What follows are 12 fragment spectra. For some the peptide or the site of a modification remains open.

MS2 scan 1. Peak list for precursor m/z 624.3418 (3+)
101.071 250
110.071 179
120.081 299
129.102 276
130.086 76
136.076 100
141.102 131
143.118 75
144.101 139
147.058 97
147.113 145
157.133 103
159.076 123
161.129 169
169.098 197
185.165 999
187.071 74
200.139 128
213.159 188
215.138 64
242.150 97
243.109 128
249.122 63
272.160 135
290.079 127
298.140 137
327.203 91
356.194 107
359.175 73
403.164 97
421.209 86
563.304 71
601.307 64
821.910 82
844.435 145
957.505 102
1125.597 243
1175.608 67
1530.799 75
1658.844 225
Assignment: VIQNIQQIVREEME[+14.0157]K (prob. 0.40)
Identified fragments: Q immonium at 101.071; y1-H2O at 129.102; y1-NH3 at 130.086; y1 at 147.113; a2 at 185.165; b2 at 213.159; y2-H2O at 272.160; int IQN at 356.194; y3 at 421.209; y9 at 1175.608; y12 at 1530.799; y13 at 1658.844

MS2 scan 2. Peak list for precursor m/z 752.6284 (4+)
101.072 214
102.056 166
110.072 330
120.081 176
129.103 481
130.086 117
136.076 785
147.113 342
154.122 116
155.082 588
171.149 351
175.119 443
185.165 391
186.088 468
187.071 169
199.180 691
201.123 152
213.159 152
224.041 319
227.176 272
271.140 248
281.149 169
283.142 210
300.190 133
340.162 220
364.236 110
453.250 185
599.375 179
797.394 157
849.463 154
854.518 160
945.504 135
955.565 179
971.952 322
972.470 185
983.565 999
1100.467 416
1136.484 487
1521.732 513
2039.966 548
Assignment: LIHSSSRPDELIEQM[+15.9949]QNYSYPILEK via the M+1 peak (prob. 0.55)
Identified fragments: Q immonium at 101.072; E immonium at 102.056; H immonium at 110.072; y1-H2O at 129.103; y1-NH3 at 130.086; Y immonium at 136.076; y1 at 147.113; a2 at 199.180; b2 at 227.176; y5++ at 300.190; b3 at 364.236; y5 at 599.375; y7 at 849.463

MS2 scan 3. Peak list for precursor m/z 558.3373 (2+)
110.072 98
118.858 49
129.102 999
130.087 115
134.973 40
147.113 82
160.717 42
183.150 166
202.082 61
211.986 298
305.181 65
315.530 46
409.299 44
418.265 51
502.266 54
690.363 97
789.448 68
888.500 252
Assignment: KVVVE[+14.0157]EIASK (prob. 0.45) or KVVVEE[+14.0157]IASK (prob. 0.45)
Identified fragments (best match): y1-H2O at 129.102; y1-NH3 at 130.087; y1 at 147.113; y3 at 305.181; y4 at 418.265; y6 at 690.363; y8 at 888.500

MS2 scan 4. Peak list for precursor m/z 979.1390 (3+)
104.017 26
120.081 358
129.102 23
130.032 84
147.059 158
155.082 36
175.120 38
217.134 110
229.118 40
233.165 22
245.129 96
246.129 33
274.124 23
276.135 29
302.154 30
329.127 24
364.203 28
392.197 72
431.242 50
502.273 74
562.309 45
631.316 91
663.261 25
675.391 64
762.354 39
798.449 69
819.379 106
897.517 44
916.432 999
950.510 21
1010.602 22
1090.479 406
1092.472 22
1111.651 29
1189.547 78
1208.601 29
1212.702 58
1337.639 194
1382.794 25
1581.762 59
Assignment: LMGLFIFQEEEP[+15.9949]FFVC[+71.0371]PGMEAGQAR via the M+2 peak (prob. 0.90)
Identified fragments: F immonium at 120.081; int PG at 155.082; y1 at 175.120; a2 at 217.134; b2 at 245.129; int VC[+71.0371]-CO at 246.129; int VC[+71.0371] at 274.124; int FQ at 276.135; b3 at 302.154; int C[+71.0371]PG at 329.127; y4 at 431.242; y5 at 502.273; b5 at 562.309; y6 at 631.316; b6 at 675.391; y7 at 762.354; y8 at 819.379; y9 at 916.432; b8 at 950.510; y10 at 1090.479; y11 at 1189.547; b10 at 1208.601; b11 at 1337.639

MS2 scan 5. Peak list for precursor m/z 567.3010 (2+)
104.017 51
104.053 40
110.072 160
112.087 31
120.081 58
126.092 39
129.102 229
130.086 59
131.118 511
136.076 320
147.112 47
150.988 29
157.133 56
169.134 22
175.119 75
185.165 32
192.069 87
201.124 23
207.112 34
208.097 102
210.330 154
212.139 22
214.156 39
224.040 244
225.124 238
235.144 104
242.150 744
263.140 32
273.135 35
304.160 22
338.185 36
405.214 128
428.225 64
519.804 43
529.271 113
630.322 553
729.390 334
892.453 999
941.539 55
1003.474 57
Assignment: LQYVTTVN[-17.0265]GR (prob. 0.70)
Identified fragments: R-NH3 immonium at 112.087; Y immonium at 136.076; y1 at 175.119; int VT at 201.124; a2 at 214.156; b2-NH3 at 225.124; int YV-CO at 235.144; b2 at 242.150; int YV at 263.140; b3 at 405.214; y4 at 428.225; y5 at 529.271; y6 at 630.322; y7 at 729.390; y8 at 892.453

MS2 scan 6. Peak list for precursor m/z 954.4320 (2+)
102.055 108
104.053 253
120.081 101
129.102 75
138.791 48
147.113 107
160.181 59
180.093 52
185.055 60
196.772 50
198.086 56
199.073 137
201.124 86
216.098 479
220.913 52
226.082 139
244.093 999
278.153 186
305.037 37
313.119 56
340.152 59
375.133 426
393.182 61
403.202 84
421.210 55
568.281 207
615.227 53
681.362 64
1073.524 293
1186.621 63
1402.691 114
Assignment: NEMMDTITQYIFE[+14.0157]MK (prob. 0.90)
Identified fragments: E immonium at 102.055; M immonium at 104.053; F immonium at 120.081; y1-H2O at 129.102; y1 at 147.113; a2 at 216.098; b2-H2O at 226.082; b2 at 244.093; y2 at 278.153; b3 at 375.133; y3-H2O at 403.202; y3 at 421.210; y4 at 568.281; y5 at 681.362; y8 at 1073.524; y9 at 1186.621; y11 at 1402.691

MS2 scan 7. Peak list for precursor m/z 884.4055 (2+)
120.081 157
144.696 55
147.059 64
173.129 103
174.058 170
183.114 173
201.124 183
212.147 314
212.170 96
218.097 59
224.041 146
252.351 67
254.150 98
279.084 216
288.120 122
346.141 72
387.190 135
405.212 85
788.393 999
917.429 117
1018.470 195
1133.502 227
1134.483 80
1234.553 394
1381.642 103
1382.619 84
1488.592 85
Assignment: VTADFTDTEPSAQSE[+14.0157]R (prob. 0.80) or VTADFTDTEPSAQSER[+14.0157] (prob. 0.05)
Identified fragments (best match): F immonium at 120.081; a2 at 173.129; b2-H2O at 183.114; b2 at 201.124; b3-H2O at 254.150; int TAD at 288.120; b4 at 387.190; y3 at 405.212; y7 at 788.393; y8 at 917.429; y9 at 1018.470; y10 at 1133.502; y11 at 1234.553; y12 at 1381.642

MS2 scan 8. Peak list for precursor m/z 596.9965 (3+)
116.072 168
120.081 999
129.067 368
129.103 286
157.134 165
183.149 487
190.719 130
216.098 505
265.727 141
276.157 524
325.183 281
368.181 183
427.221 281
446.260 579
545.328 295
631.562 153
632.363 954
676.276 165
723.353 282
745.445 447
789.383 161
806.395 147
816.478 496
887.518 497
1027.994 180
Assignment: unknown

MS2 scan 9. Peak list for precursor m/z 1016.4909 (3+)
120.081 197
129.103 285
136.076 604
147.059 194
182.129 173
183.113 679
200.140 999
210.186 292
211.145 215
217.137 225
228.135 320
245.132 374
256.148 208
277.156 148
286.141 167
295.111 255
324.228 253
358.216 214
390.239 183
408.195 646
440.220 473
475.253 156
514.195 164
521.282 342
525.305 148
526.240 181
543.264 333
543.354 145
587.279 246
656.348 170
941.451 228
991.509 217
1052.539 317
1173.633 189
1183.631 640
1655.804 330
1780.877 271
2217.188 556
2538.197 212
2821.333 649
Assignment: MLGGIGPC[+71.0371]GRMLC[+71.0371]C[+71.0371]STFLGDFEPVSIK via the M+3 peak (prob. 0.60)
Identified fragments: F immonium at 120.081; y1-H2O at 129.103; a2 at 217.137; b2 at 245.132; y5 at 543.354; y9 at 991.509

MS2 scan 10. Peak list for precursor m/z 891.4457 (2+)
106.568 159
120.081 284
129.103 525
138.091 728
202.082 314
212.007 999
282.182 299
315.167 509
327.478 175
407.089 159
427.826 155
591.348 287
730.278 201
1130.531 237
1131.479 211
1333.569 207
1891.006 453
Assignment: KNEM[+15.9949]AERSDLFISPK via the M+1 peak (prob. 0.50) or KN[+0.9840]EM[+15.9949]AERSDLFISPK (prob. 0.10)
Identified fragments (best match): F immonium at 120.081; y1-H2O at 129.103; y5 at 591.348

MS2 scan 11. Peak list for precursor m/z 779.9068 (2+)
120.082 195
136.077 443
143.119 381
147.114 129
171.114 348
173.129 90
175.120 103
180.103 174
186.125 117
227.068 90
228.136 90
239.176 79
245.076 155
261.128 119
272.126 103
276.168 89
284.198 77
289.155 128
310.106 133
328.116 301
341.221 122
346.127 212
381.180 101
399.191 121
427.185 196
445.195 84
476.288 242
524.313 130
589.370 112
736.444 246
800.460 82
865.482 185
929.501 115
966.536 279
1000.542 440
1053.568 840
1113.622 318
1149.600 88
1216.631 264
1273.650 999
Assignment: EDTVIAEYITYLK via the M+1 peak (prob. 0.99)
Identified fragments: Y immonium at 136.077; y1 at 147.114; b2-H2O at 227.068; b2 at 245.076; int VIA at 284.198; b3-H2O at 328.116; b3 at 346.127; b4-H2O at 427.185; b4 at 445.195; y4 at 524.313; y6 at 800.460; y7 at 929.501; y8 at 1000.542; y9 at 1113.622

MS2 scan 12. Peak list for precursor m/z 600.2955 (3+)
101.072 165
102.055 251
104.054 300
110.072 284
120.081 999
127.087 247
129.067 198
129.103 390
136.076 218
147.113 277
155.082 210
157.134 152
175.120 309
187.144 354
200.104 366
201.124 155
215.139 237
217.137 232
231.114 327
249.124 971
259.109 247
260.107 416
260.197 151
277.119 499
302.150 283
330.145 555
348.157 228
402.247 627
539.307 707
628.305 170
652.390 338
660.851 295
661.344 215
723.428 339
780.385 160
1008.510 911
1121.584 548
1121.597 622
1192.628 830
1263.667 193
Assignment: EFAMGAALN[-17.0265]GMALHGGLR (prob. 0.70)
Identified fragments: int GA-CO at 101.072; a1 at 102.055; M immonium at 104.054; H immonium at 110.072; F immonium at 120.081; int GA at 129.067; y1 at 175.120; int GAA at 200.104; a2 at 249.124; b2-H2O at 259.109; int AMG at 260.107; b2 at 277.119; b3-H2O at 330.145; b3 at 348.157; y4 at 402.247; y5 at 539.307; y6 at 652.390; y14++ at 660.851; y7 at 723.428; y10 at 1008.510; y11 at 1121.584; y12 at 1192.628; y13 at 1263.667

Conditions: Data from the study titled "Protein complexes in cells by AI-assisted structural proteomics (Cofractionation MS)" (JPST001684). Species sampled: Bacillus subtilis subsp. subtilis str. 168. Protein digestion was performed with trypsin. Spectrometer: Q Exactive.